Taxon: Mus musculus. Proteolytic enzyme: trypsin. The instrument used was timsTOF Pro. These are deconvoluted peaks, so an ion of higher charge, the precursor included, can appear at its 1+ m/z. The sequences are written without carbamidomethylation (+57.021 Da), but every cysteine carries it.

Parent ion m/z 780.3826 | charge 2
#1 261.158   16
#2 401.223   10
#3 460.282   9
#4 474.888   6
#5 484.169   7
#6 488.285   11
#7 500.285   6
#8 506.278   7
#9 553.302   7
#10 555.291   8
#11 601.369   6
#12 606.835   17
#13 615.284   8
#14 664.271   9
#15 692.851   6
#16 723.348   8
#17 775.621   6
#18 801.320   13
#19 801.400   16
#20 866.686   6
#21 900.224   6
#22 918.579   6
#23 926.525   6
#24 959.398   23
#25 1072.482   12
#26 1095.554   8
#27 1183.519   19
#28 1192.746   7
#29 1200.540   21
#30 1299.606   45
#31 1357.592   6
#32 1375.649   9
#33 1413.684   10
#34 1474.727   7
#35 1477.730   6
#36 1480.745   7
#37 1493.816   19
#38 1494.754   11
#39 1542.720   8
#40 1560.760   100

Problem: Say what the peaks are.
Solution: y5 (664.271), y8 (959.398), y9 (1072.482), y10 (1200.540), b2 (261.158), b4 (488.285), b5 (601.369), b11 (1299.606), y10-NH3 (1183.519)

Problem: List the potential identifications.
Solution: FLVQISAHCDQNK
How sure: very strong, 99%

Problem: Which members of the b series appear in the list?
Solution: b2, b4, b5 and b11.

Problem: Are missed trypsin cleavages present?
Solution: It has none.

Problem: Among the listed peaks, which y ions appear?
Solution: y5, y8, y9 and y10.

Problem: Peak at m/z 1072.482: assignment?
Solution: The peak at m/z 1072.482 comes from y9, that is, the last 9 residues (ISAHCDQNK), charge 1+.